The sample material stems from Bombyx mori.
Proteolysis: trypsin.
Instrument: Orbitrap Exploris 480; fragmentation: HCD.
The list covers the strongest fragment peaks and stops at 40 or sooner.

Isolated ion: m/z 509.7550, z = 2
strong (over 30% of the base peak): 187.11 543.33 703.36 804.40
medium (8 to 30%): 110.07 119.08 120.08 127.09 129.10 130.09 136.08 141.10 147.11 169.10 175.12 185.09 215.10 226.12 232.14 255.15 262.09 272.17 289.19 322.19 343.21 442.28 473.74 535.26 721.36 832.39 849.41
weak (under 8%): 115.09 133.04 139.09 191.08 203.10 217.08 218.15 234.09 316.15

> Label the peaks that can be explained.
mz,ion
133.04,imm C(cam)
141.10,internal AP-CO
169.10,internal AP
175.12,y1
187.11,a2
215.10,b2
234.09,internal TC[+57.0215]-CO
255.15,y2-NH3
262.09,internal TC[+57.0215]
272.17,y2
316.15,b3
343.21,y3
442.28,y4
543.33,y5
703.36,y6
804.40,y7

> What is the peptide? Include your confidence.
1. DVTC[+57.0215]TVAPR	0.99

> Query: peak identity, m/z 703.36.
m/z 703.36 is due to y6, that is, the last 6 residues (CTVAPR), charge 1+.

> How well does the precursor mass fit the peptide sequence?
Theory gives m/z 509.7529; the error is then +4.0 ppm.

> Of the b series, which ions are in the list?
b2 and b3.

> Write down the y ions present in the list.
y1, y2, y3, y4, y5, y6 and y7.